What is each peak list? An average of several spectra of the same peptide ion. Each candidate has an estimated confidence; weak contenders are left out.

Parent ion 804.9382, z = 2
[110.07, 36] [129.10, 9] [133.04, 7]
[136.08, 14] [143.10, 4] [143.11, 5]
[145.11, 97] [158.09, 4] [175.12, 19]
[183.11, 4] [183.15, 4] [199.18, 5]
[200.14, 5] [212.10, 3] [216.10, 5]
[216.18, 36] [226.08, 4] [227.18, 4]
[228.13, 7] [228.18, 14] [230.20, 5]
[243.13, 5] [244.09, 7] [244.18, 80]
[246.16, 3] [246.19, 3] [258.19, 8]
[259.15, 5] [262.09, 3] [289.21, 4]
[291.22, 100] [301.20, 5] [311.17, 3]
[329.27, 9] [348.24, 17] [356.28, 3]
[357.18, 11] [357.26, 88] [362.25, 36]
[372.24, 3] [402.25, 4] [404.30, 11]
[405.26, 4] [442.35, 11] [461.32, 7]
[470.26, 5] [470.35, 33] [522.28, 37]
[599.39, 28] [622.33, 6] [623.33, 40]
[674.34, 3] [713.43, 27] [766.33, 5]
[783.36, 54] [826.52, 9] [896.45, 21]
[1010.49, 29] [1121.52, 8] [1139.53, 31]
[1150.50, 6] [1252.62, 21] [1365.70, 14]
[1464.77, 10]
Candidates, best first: {"(+144.10)-VIIENIC(+57.02)TC(+57.02)AK(+144.10)": 0.99}
Mods: an iTRAQ 4-plex tag on the N-terminus, carbamidomethylation on C7, carbamidomethylation on C9 and an iTRAQ 4-plex tag on K11
Calculated monoisotopic mass: 1607.8619 Da
Share of listed intensity explained: 80%
Residues the ladder does not order: none
Fragment assignments: C(cam) immonium (133.04) | whole tag (145.11) | int II-CO (199.18) | int NI-CO (200.14) | int EN-CO (216.10) | a1 (216.18) | int EN-H2O (226.08) | int II (227.18) | int NI (228.13) | int IE (243.13) | int EN (244.09) | b1 (244.18) | int C(+57.02)T (262.09) | y1 (291.22) | a2 (329.27) | int IEN (357.18) | b2 (357.26) | y2 (362.25) | a3 (442.35) | int IIEN (470.26) | b3 (470.35) | y3 (522.28) | b4 (599.39) | y4 (623.33) | y10-H2O²⁺ (674.34) | b5 (713.43) | y5-NH3 (766.33) | y5 (783.36) | b6 (826.52) | y6 (896.45) | y7 (1010.49) | y8-H2O (1121.52) | y8 (1139.53) | y9 (1252.62) | y10 (1365.70)

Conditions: The specimen is from Plasmodium falciparum. Method used for fragmentation: HCD.